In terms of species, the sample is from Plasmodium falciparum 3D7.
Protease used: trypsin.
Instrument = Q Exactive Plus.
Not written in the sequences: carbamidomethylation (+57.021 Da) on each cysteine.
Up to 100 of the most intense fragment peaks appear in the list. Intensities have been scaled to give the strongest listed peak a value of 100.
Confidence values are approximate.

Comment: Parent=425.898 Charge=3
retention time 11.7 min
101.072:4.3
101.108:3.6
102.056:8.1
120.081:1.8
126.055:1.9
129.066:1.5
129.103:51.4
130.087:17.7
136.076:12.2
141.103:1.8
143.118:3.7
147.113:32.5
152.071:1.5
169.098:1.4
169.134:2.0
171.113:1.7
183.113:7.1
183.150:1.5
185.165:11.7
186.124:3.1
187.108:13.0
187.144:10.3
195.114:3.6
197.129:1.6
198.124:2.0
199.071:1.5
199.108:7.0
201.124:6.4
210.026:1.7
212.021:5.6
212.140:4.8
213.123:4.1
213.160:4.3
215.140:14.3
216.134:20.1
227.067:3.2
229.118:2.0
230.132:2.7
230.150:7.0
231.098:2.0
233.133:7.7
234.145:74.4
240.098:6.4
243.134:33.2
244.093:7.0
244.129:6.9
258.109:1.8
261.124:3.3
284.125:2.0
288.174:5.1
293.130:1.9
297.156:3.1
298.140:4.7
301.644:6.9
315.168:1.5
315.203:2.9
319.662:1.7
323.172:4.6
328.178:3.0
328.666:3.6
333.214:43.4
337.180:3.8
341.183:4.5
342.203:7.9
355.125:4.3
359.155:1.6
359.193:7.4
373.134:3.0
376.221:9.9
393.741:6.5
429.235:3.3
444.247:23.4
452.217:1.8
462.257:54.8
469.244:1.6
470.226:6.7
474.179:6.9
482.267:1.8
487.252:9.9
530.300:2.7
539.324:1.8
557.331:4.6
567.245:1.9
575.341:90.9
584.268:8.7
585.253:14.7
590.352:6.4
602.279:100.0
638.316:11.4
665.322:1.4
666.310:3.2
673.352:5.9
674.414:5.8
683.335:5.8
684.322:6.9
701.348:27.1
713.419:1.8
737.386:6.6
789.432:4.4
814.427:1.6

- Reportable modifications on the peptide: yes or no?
  No, none to report.

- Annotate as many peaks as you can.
  y1	147.113
y2	234.145
y3	333.214
y4	462.257
y5	575.341
y5++	288.174
y6	674.414
y7	789.432
b2	230.150
b3	359.193
b4	487.252
b4++	244.129
b5	602.279
b5++	301.644
b6	701.348
b7	814.427
y1-H2O	129.103
y1-NH3	130.087
y2-H2O	216.134
y3-H2O	315.203
y4-H2O	444.247
y5-H2O	557.331
b2-H2O	212.140
b2-NH3	213.123
b3-H2O	341.183
b4-H2O	469.244
b4-NH3	470.226
b5-H2O	584.268
b5-NH3	585.253
b5-NH3++	293.130
b6-H2O	683.335
b6-NH3	684.322
a1	101.108
a6	673.352
int. VS-H2O	169.098
int. VL-CO	185.165
int. VS	187.108
int. EV-CO	201.124
int. VL	213.160
int. LE-CO	215.140
int. EV	229.118
int. TE	231.098
int. EQ-H2O	240.098
int. LE	243.134
int. QD	244.093
int. EQ	258.109
int. VLE	342.203
int. EQD-H2O	355.125
int. TEQ	359.155
int. EQD	373.134
int. LEVS	429.235
imm Q	101.072
imm E	102.056

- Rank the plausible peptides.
  KTEQDVLEVSK, probability 0.99

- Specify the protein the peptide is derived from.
  Osmiophilic body protein G377 (PF3D7_1250100, Q8I4T3), residues 166 to 176.